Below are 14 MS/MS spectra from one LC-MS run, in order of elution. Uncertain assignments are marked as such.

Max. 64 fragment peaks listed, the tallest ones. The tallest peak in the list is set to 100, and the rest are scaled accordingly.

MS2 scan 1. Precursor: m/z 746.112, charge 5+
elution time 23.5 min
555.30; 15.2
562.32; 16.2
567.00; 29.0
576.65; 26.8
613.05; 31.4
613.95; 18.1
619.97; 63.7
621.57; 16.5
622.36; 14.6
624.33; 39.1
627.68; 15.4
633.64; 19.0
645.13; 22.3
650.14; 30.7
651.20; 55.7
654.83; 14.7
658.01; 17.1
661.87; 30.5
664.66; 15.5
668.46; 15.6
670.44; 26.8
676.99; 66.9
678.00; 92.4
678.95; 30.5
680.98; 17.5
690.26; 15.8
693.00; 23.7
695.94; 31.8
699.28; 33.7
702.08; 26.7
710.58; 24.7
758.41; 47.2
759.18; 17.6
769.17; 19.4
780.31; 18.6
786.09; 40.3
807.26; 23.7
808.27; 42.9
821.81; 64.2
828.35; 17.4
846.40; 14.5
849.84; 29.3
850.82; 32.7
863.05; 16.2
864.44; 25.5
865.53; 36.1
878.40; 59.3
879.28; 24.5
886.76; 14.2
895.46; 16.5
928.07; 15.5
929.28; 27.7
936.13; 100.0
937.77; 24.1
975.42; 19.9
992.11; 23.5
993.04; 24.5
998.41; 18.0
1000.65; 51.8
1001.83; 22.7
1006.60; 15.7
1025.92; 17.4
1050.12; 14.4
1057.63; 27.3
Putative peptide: NC(+57.02)ETHKDDQLIC(+57.02)VNEN(+0.98)GGC(+57.02)EQYC(+57.02)SDHTGTKR (35%)
Interpreted peaks:
* 562.32 = y5
* 699.28 = y6
* 878.40 = y15^2
* 936.13 = y16^2
* 1000.65 = y17^2
* 1057.63 = y18^2
* 678.00 = b11^2
* 864.44 = b14^2
* 676.99 = y11^2 or b17^3

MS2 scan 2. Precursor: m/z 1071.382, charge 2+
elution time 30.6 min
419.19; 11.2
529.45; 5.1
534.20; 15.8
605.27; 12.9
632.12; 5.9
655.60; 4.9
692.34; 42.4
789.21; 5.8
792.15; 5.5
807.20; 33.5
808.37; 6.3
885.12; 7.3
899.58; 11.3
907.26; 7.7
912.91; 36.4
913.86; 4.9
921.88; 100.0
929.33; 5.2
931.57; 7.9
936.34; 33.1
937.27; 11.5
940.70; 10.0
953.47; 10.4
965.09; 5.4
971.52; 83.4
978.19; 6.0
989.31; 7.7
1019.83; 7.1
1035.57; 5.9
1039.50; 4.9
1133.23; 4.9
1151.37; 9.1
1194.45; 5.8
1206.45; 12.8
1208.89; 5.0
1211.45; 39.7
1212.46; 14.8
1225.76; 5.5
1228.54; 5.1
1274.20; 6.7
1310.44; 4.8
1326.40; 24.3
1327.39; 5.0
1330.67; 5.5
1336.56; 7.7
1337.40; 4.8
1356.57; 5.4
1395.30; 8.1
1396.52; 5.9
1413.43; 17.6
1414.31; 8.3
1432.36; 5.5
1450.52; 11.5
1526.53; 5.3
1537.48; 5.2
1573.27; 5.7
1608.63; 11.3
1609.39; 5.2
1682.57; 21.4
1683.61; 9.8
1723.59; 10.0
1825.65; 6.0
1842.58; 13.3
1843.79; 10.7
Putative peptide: SLVC(+57.02)N(-17.03)GDSDC(+57.02)DEDSADEDR (70%)
Interpreted peaks:
* 419.19 = y3
* 534.20 = y4
* 605.27 = y5
* 692.34 = y6
* 807.20 = y7
* 936.34 = y8
* 1211.45 = y10
* 1326.40 = y11
* 1413.43 = y12
* 1682.57 = y15
* 1842.58 = y16
* 921.88 = y16^2
* 971.52 = y17^2
* 1206.45 = b11
* 1450.52 = b13
* 1537.48 = b14
* 1608.63 = b15
* 1723.59 = b16
* 1194.45 = y10-17
* 1825.65 = y16-17
* 912.91 = y16-18^2
* 1432.36 = b13-18
* 808.37 = y7 isotope
* 937.27 = y8 isotope
* 1212.46 = y10 isotope
* 1327.39 = y11 isotope
* 1414.31 = y12 isotope
* 1683.61 = y15 isotope

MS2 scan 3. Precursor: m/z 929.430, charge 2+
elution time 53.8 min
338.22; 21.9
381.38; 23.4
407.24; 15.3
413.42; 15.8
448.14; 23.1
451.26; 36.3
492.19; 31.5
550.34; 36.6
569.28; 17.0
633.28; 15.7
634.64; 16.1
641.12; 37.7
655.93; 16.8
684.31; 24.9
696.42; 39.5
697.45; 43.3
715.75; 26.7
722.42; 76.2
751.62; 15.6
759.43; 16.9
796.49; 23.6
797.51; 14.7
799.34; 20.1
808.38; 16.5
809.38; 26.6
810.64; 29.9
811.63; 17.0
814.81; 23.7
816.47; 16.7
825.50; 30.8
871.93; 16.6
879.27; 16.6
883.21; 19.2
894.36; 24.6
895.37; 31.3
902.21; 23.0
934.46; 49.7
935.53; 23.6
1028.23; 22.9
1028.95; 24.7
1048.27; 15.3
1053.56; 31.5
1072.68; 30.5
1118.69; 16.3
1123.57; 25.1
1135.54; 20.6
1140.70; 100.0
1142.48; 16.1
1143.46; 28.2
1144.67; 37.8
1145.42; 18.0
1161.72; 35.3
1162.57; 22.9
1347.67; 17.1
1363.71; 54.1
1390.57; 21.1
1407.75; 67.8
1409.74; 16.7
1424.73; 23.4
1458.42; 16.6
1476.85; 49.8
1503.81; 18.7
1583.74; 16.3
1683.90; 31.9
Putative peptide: no confident match

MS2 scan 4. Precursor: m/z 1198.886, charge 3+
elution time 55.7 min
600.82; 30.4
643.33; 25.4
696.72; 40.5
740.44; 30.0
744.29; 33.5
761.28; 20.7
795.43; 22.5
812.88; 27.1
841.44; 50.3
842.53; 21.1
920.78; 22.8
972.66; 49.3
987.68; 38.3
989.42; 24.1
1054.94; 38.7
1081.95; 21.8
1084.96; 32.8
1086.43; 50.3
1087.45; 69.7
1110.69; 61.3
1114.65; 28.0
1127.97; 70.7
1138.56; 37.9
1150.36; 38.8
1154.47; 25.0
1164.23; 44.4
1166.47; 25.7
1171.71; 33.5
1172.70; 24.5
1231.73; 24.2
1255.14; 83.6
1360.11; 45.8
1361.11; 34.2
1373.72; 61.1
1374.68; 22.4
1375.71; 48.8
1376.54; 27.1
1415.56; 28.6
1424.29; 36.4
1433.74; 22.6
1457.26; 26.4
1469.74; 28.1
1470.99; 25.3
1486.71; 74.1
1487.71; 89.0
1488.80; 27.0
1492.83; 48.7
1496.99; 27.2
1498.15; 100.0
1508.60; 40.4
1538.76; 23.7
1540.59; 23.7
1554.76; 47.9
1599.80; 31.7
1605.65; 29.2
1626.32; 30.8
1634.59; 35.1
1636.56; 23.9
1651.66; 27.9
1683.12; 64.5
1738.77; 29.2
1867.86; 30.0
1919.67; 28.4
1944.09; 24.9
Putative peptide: VLNC(+57.02)DKQEVC(+57.02)EEFSQQLNSN(+0.98)GC(+57.02)ITQQVHTK (70%) or VLNC(+57.02)DKQEVC(+57.02)EEFSQ(+0.98)QLNSNGC(+57.02)ITQQVHTK (15%) or VLNC(+57.02)DKQEVC(+57.02)EEFSQQ(+0.98)LNSNGC(+57.02)ITQQVHTK (5%) or VLNC(+57.02)DKQEVC(+57.02)EEFSQQLN(+0.98)SNGC(+57.02)ITQQVHTK (5%)
The doubt is over which residue is modified.
Species: Homo sapiens
Interpreted peaks (first sequence):
* 740.44 = y6
* 841.44 = y7
* 1114.65 = y9
* 1171.71 = y10
* 1373.72 = y12
* 1487.71 = y13
* 1944.09 = y17
* 972.66 = y17^2
* 1110.69 = y19^2
* 1255.14 = y21^2
* 1496.99 = y25^2
* 1554.76 = y26^2
* 987.68 = b8
* 1086.43 = b9
* 1375.71 = b11
* 1651.66 = b13
* 1738.77 = b14
* 1054.94 = b17^2
* 1605.65 = b27^2
* 1150.36 = b29^3
* 1469.74 = y13-18
* 1486.71 = b12-18
* 989.42 = b16-17^2 or b16-18^2
* 842.53 = y7 isotope
* 1172.70 = y10 isotope
* 1374.68 = y12 isotope
* 1376.54 = b11 isotope
* 1488.80 = y13 isotope

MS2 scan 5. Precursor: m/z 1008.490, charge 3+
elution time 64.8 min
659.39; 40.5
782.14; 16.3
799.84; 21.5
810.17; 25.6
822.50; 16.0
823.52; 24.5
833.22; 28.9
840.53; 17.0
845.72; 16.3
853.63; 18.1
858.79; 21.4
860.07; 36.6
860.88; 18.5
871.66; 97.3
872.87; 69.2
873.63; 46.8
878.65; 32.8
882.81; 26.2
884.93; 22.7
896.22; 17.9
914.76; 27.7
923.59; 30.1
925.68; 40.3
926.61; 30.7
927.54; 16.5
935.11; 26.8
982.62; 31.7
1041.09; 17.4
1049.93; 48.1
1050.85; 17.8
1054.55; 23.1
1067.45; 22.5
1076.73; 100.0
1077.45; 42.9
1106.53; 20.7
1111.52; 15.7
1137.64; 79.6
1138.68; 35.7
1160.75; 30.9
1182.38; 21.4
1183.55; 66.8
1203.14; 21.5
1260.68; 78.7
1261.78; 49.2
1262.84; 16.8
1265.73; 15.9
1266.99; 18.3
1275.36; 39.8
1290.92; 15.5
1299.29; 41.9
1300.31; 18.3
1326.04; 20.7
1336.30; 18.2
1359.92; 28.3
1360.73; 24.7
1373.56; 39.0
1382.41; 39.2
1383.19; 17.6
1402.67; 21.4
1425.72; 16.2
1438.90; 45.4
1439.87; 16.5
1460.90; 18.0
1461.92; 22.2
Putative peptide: RPGDVWTLPDQC(+57.02)HTVTC(+57.02)QPDGQTLLK with an M+1 precursor (65%) or RPGDVWTLPDQC(+57.02)HTVTC(+57.02)Q(+0.98)PDGQTLLK (20%)
Species: Homo sapiens
Interpreted peaks (first sequence):
* 659.39 = y6
* 871.66 = y8
* 1260.68 = y11
* 1359.92 = y12
* 1460.90 = y13
* 799.84 = y14^2
* 1049.93 = y18^2
* 1106.53 = y19^2
* 1299.29 = y22^2
* 925.68 = b8
* 1137.64 = b10
* 1265.73 = b11
* 1425.72 = b12
* 782.14 = b13^2
* 1076.73 = b18^2
* 1275.36 = b22^2
* 1326.04 = b23^2
* 1382.41 = b24^2
* 1438.90 = b25^2
* 853.63 = y8-18
* 823.52 = b14-18^2
* 1138.68 = b10 isotope
* 1261.78 = y11 isotope
* 1360.73 = y12 isotope

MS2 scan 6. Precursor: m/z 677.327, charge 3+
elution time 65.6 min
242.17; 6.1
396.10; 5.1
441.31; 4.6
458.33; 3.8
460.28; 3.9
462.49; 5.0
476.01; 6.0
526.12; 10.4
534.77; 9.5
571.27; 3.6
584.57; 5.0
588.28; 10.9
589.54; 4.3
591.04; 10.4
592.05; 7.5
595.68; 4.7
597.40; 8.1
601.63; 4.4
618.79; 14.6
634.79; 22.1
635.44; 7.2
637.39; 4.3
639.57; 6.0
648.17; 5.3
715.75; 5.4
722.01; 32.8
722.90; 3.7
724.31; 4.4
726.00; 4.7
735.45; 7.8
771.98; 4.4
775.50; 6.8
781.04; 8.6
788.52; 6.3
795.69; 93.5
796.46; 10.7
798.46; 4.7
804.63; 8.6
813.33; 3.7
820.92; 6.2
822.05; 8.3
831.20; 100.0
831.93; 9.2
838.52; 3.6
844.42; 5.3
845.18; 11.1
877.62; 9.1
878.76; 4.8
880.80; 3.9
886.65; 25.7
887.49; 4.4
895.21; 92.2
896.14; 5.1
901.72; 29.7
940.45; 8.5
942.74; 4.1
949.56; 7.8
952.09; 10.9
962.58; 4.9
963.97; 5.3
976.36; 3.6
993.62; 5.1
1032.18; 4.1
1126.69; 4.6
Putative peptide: AGLQAFFQVQEC(+57.02)N(+0.98)KSSSK (85%) or AGLQAFFQVQ(+0.98)EC(+57.02)NKSSSK (5%)
The doubt is over which residue is modified.
Formula: C87H136N24O30S | Bonds covered: 9 of 17 | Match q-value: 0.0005 | Species: Homo sapiens
Interpreted peaks (first sequence):
* 940.45 = y8
* 534.77 = y9^2
* 584.57 = y10^2
* 722.01 = y12^2
* 795.69 = y13^2
* 831.20 = y14^2
* 895.21 = y15^2
* 597.40 = y15^3
* 634.79 = y16^3
* 242.17 = b3
* 441.31 = b5
* 588.28 = b6
* 735.45 = b7
* 962.58 = b9
* 822.05 = y14-18^2
* 571.27 = b6-17

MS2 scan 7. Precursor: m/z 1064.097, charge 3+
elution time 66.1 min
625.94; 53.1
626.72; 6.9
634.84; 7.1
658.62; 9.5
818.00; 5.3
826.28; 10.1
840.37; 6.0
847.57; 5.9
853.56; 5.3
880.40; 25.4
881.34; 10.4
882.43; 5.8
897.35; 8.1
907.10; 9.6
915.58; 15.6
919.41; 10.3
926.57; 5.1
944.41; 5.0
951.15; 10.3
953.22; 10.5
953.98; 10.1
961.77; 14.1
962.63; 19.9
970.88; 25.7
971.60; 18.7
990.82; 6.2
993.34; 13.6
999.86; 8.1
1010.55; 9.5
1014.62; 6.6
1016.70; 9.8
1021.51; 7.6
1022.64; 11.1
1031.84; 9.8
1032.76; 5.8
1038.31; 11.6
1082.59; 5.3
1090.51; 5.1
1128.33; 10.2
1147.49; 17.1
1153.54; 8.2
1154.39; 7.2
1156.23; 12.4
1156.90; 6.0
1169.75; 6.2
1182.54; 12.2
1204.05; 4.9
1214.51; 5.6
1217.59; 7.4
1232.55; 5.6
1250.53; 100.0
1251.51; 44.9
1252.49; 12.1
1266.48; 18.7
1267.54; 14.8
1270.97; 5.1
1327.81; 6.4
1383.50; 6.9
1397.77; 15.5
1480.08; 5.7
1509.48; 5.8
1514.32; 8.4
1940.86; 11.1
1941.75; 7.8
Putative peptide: RQEEDC(+57.02)TFSIMENN(+0.98)GQPC(+57.02)INDDEEMK (75%) or RQEEDC(+57.02)TFSIMEN(+0.98)NGQPC(+57.02)INDDEEMK (10%)
The doubt is over which residue is modified.
Species: Homo sapiens
Interpreted peaks (first sequence):
* 880.40 = y7
* 993.34 = y8
* 1250.53 = y10
* 625.94 = y10^2
* 897.35 = y15^2
* 919.41 = b7
* 1266.48 = b10
* 1397.77 = b11
* 907.10 = b15^2
* 1940.86 = b16
* 970.88 = b16^2
* 1156.23 = b19^2
* 1232.55 = y10-18
* 1090.51 = b18-18^2
* 1204.05 = b20-18^2
* 1383.50 = b23-18^2
* 1010.55 = b17-18^2 or y17-18^2
* 1153.54 = y9 or b9
* 881.34 = y7 isotope
* 1251.51 = y10 isotope
* 1267.54 = b10 isotope
* 1941.75 = b16 isotope

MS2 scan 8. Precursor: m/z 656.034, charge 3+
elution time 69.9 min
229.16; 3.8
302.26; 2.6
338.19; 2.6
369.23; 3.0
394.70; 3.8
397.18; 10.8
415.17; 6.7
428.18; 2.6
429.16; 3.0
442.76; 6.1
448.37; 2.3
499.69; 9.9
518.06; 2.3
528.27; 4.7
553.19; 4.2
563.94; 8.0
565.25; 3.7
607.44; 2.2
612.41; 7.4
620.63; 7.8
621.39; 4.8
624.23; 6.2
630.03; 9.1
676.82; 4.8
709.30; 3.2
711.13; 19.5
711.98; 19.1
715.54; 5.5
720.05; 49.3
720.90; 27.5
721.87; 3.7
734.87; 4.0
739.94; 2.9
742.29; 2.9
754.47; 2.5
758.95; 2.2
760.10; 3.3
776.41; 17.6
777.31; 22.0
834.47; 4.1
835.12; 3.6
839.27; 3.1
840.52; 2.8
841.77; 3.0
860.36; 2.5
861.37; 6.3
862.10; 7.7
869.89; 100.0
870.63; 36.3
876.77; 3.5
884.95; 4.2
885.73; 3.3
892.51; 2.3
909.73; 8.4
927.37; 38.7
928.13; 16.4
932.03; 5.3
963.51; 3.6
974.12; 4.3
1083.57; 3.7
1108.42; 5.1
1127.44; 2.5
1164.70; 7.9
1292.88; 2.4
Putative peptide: LN(+0.98)GEIQALELPQKAEALK (99%)
Formula: C87H148N22O29 | Bonds covered: 7 of 17 | Species: Homo sapiens
Interpreted peaks:
* 499.69 = y9^2
* 563.94 = y10^2
* 620.63 = y11^2
* 720.05 = y13^2
* 776.41 = y14^2
* 869.89 = y16^2
* 927.37 = y17^2
* 229.16 = b2
* 415.17 = b4
* 528.27 = b5
* 711.13 = y13-18^2
* 397.18 = b4-18

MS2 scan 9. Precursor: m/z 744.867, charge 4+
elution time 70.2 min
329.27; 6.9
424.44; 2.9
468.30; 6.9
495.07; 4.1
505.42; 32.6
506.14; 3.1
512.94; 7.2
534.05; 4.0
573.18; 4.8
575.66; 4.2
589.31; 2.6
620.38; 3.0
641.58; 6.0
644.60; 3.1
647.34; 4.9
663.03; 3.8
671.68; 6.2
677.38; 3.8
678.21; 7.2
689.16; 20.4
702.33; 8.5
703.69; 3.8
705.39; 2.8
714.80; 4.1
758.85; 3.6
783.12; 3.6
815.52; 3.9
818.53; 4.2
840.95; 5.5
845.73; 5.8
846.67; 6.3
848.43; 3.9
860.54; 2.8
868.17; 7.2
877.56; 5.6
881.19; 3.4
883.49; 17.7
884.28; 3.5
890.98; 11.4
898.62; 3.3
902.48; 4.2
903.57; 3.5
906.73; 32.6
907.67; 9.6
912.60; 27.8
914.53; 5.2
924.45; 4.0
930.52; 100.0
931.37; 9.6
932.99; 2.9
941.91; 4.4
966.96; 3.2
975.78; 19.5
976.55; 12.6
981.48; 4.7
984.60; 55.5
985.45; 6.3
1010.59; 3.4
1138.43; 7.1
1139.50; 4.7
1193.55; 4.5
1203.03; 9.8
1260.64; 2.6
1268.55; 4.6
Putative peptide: GMAD(-18.01)QDGLKPTIDKPSEDSPPLEMLGPR (35%) or GMADQD(-18.01)GLKPTIDKPSEDSPPLEMLGPR (30%) or GMADQDGLKPT(-18.01)IDKPSEDSPPLEMLGPR (5%)
The doubt is over which residue is modified.
Interpreted peaks (first sequence):
* 702.33 = y6
* 815.52 = y7
* 912.60 = y8
* 505.42 = y9^2
* 906.73 = y25^3
* 930.52 = y26^3
* 898.62 = b9
* 883.49 = b17^2
* 984.60 = b19^2
* 689.16 = b20^3
* 1203.03 = b23^2
* 975.78 = b19-18^2

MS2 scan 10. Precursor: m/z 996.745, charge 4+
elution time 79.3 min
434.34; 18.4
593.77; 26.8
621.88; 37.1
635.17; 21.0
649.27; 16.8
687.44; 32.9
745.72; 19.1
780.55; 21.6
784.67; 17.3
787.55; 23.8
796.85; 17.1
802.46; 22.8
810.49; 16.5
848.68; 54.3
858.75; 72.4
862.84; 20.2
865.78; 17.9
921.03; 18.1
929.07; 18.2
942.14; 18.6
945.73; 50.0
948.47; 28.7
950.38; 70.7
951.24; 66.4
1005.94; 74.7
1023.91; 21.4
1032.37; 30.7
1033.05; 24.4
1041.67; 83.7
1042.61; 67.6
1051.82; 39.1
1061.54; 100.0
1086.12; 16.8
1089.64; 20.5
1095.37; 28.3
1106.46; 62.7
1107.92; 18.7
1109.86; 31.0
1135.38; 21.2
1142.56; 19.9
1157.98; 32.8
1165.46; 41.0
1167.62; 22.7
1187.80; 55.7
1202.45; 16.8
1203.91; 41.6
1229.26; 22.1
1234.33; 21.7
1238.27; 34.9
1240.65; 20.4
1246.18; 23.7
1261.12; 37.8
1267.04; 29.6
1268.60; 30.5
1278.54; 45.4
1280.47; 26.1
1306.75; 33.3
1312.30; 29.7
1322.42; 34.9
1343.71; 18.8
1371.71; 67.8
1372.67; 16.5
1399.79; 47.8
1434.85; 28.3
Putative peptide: SVPPSASHVAPTETFTYEWTVPKEVGPTNADPVC(+57.02)LAK with an M+1 precursor (90%)
Formula: C179H272N44O57S | Bonds covered: 11 of 36 | Species: Homo sapiens
Interpreted peaks:
* 687.44 = y6
* 802.46 = y7
* 848.68 = y16^2
* 948.47 = y18^2
* 1041.67 = y19^2
* 1106.46 = y20^2
* 1187.80 = y21^2
* 1238.27 = y22^2
* 1234.33 = y34^3
* 1095.37 = b20^2
* 1399.79 = b26^2
* 1061.54 = b30^3
* 1167.62 = y11-18
* 1229.26 = y22-18^2
* 1343.71 = b14-18
* 1086.12 = b20-18^2

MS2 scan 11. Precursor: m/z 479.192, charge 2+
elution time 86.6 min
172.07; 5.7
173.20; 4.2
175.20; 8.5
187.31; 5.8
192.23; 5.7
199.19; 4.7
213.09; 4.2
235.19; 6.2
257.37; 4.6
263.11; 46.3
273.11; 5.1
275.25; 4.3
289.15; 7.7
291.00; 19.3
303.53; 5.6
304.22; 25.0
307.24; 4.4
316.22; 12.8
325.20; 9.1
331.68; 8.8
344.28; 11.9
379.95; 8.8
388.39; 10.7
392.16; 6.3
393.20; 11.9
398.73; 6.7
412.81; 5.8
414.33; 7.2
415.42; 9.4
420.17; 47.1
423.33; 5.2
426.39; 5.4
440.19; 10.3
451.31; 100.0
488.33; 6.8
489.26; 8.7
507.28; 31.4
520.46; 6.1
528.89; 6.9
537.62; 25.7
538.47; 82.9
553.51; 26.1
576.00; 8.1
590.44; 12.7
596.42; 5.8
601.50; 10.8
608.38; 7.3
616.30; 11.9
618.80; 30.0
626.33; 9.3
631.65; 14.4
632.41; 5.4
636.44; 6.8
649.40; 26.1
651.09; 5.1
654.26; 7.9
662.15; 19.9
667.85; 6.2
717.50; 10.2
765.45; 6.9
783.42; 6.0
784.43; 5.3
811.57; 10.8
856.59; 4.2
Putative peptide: C(+39.99)FESFER (65%)
Interpreted peaks:
* 175.20 = y1
* 304.22 = y2
* 451.31 = y3
* 538.47 = y4
* 291.00 = b2
* 420.17 = b3
* 507.28 = b4
* 654.26 = b5
* 783.42 = b6
* 649.40 = y5-18
* 273.11 = b2-18
* 489.26 = b4-18
* 263.11 = a2
* 392.16 = a3
* 626.33 = a5

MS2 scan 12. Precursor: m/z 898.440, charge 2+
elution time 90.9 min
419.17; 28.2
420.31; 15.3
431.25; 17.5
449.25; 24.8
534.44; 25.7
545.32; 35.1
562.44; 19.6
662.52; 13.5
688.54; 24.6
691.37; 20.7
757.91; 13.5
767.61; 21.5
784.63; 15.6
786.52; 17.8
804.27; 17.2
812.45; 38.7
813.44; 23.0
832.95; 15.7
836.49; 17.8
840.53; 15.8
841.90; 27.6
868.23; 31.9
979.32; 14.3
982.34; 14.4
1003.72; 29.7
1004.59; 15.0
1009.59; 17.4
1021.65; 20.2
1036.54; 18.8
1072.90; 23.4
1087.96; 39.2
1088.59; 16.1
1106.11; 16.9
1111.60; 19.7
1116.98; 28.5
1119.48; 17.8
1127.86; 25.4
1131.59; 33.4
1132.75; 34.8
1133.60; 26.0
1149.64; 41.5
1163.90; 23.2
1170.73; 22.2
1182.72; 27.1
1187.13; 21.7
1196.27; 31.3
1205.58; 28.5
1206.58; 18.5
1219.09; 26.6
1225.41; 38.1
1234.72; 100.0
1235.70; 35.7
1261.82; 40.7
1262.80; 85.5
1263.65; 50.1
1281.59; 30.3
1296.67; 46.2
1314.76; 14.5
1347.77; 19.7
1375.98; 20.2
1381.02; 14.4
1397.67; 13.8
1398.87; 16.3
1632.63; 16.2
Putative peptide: VEGLTFQQN(+0.98)SLNWMK (65%) or VEGLTFQQ(+0.98)NSLNWMK (25%)
The doubt is over which residue is modified.
Species: Homo sapiens
Interpreted peaks (first sequence):
* 691.37 = y5
* 1021.65 = y8
* 1149.64 = y9
* 1296.67 = y10
* 1397.67 = y11
* 784.63 = y13^2
* 1088.59 = b10-17
* 1314.76 = b12-18

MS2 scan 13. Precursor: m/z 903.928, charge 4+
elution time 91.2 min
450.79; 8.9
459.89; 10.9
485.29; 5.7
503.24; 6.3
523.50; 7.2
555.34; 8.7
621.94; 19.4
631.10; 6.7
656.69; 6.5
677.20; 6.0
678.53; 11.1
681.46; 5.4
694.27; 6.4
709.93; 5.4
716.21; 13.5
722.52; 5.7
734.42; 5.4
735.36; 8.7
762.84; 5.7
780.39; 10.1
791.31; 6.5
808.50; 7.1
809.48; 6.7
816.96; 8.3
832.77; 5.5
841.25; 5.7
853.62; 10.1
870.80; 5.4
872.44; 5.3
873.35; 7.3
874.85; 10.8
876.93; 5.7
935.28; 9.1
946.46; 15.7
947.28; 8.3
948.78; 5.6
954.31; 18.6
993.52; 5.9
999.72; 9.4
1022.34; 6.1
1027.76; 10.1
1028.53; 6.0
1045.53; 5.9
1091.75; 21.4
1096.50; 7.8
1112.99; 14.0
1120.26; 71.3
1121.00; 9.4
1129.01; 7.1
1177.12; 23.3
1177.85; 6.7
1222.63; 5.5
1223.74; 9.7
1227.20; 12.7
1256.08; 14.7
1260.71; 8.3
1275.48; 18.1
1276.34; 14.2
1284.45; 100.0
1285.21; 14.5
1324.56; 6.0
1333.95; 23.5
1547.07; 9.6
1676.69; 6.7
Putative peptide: DTDRFSSHVGGTLGQFYQEVLWGSPAASDDGRR with an M+1 precursor (45%) or DTDRFSSHVGGTLGQ(+0.98)FYQEVLWGSPAASDDGRR (35%)
A deamidated peptide is hard to tell from a heavier isotope of the unmodified one.
Interpreted peaks (first sequence):
* 503.24 = y4
* 808.50 = y15^2
* 872.44 = y16^2
* 954.31 = y17^2
* 1027.76 = y18^2
* 1091.75 = y19^2
* 1120.26 = y20^2
* 1227.20 = y22^2
* 1256.08 = y23^2
* 1284.45 = y24^2
* 1333.95 = y25^2
* 946.46 = b8
* 1045.53 = b9
* 523.50 = b9^2
* 1260.71 = b12
* 716.21 = b14^2
* 853.62 = b16^2
* 1112.99 = b20^2
* 485.29 = y4-18
* 791.31 = b7-18
* 935.28 = b17^2 or y26^3
* 947.28 = b8 isotope

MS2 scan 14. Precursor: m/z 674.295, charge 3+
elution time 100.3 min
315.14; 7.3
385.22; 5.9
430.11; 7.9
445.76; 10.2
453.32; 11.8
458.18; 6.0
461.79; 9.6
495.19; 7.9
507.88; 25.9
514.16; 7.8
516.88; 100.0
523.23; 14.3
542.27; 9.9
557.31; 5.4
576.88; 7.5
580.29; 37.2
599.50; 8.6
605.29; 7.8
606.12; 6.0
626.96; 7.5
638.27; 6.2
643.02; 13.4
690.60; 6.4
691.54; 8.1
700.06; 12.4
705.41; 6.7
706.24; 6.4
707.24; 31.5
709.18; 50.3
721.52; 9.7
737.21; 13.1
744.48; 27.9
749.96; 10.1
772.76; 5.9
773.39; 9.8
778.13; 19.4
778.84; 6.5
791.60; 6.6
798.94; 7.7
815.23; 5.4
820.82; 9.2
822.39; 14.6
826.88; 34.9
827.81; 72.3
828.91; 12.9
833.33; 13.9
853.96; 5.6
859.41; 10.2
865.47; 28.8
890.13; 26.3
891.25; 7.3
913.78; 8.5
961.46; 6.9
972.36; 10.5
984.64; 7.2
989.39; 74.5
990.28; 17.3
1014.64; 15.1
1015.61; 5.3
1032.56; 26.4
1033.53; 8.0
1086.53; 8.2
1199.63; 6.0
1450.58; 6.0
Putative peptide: C(+57.02)GPC(+57.02)FNN(-17.03)GVPILEGTSC(+57.02)R (45%) or C(+57.02)GPC(+57.02)FN(-17.03)NGVPILEGTSC(+57.02)R (25%)
The doubt is over which residue is modified.
Interpreted peaks (first sequence):
* 523.23 = y4
* 580.29 = y5
* 709.18 = y6
* 822.39 = y7
* 1032.56 = y9
* 516.88 = y9^2
* 853.96 = y15^2
* 315.14 = b3
* 833.33 = b7
* 445.76 = b8^2
* 989.39 = b9
* 495.19 = b9^2
* 1086.53 = b10
* 1199.63 = b11
* 721.52 = b13^2
* 749.96 = b14^2
* 507.88 = y9-18^2
* 557.31 = y10-18^2
* 691.54 = y13-18^2
* 815.23 = b7-18
* 972.36 = b9-17
* 791.60 = b15-18^2
* 990.28 = b9 isotope
* 1033.53 = y9 isotope

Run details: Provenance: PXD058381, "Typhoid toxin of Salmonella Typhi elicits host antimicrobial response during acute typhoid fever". The material is from Homo sapiens. Plasma proteomics of human participants challenged with wild-type toxigenic or toxin-negative Salmonella Typhi, compared with uninfected baseline samples. The study asks which host proteins are released in response to typhoid toxin during bacteraemia. Protease: trypsin. Spectra were acquired by CID fragmentation; the instrument was LTQ Orbitrap Elite. Fragment masses are of low resolution, good to about 0.5 m/z.